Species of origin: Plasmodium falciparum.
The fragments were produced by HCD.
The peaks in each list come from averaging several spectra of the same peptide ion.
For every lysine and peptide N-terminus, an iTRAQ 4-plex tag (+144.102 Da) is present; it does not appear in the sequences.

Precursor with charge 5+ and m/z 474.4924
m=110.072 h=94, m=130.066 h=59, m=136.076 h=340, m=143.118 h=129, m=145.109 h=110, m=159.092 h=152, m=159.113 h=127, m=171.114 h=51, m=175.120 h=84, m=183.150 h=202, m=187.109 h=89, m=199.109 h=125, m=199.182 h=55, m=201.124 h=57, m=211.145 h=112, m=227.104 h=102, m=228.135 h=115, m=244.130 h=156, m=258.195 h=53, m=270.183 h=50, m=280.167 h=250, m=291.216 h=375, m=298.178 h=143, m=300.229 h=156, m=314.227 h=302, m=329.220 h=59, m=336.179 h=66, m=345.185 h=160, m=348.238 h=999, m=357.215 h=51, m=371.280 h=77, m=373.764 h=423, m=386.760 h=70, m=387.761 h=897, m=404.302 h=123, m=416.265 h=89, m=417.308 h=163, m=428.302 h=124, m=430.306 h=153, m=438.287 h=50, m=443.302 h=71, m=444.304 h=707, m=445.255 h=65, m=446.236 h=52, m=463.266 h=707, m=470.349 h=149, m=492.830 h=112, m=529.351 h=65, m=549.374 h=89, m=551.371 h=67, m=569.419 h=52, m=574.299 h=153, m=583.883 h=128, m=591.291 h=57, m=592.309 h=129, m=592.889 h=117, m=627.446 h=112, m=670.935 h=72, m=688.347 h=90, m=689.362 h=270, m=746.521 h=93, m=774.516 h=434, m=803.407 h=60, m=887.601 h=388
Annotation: 291.22 y1, 348.24 y2, 417.31 b1, 627.45 b3, 314.23 b3++, 774.52 b4, 387.76 b4++, 887.60 b5, 444.30 b5++, 492.83 b6++, 549.37 b7++, 592.89 b8++, 670.94 b10++, 445.26 y3-NH3, 574.30 y4-NH3, 336.18 y5-NH3++, 583.88 b8-H2O++, 746.52 a4, 143.12 internal GL-CO, 159.11 internal SV-CO, 171.11 internal GL, 183.15 internal PL-CO, 187.11 internal SV, 199.11 internal PE-CO, 201.12 internal IS, 211.15 internal PL, 227.10 internal PE, 228.14 internal IN, 244.13 internal SVG, 270.18 internal VGL, 280.17 internal PIS-H2O, 298.18 internal PIS, 357.22 internal ISVG, 145.11 whole tag
Leading candidate: KPLFIPISVGLINPENGK (prob. 99%)
Modified residues: only the fixed ones
Elemental formula: C103[13C]9H186N25[15N]3O27
Share of listed intensity explained: 64%
Source protein: Aminopeptidase N (M1AAP, O96935)
Protein's organism: Plasmodium falciparum
Order taken from the database: P2-L3, V9-G10, L11-N16